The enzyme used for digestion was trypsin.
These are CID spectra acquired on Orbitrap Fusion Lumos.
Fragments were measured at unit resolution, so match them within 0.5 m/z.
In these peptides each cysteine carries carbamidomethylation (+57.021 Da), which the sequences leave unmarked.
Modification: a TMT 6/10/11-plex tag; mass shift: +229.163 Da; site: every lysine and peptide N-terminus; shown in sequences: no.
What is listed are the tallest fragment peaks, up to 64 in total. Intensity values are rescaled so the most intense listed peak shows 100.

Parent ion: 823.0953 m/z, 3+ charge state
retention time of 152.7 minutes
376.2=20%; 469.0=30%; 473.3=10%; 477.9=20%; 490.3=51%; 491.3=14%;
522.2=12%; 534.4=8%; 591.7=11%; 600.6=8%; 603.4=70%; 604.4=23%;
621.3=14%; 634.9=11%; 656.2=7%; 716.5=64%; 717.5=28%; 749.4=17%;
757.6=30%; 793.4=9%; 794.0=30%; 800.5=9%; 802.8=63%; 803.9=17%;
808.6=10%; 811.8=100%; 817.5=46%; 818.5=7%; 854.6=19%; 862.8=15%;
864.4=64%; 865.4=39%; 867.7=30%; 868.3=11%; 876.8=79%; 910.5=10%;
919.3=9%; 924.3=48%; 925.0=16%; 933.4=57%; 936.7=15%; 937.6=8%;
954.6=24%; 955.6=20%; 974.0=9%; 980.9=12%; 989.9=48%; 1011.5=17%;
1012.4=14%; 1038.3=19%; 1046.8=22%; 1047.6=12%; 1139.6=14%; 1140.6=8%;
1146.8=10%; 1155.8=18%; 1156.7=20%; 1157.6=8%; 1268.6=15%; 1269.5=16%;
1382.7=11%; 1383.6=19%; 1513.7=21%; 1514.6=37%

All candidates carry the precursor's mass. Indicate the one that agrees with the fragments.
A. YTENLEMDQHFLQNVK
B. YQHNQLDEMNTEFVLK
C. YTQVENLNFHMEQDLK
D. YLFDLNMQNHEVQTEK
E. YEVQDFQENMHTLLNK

(E)

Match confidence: high
Fragment matches:
- y1, 376.2
- y2-NH3, 473.3
- y6²⁺, 477.9
- y2, 490.3
- y2 M+1, 491.3
- b2, 522.2
- y7-H2O²⁺, 534.4
- y8²⁺, 600.6
- y3, 603.4
- y3 M+1, 604.4
- b3, 621.3
- b8²⁺, 634.9
- y4, 716.5
- y4 M+1, 717.5
- b4, 749.4
- b10²⁺, 757.6
- y5-NH3, 800.5
- y11²⁺, 802.8
- y5, 817.5
- y5 M+1, 818.5
- b5, 864.4
- b5 M+1, 865.4
- b12²⁺, 876.8
- y13²⁺, 924.3
- b13²⁺, 933.4
- y6-H2O, 936.7
- y6, 954.6
- b14-NH3²⁺ or b14-H2O²⁺, 980.9
- b14²⁺, 989.9
- b6, 1011.5
- b6 M+1, 1012.4
- y15²⁺, 1038.3
- b15²⁺, 1046.8
- b7, 1139.6
- b7 M+1, 1140.6
- b8, 1268.6
- b9, 1382.7
- b10, 1513.7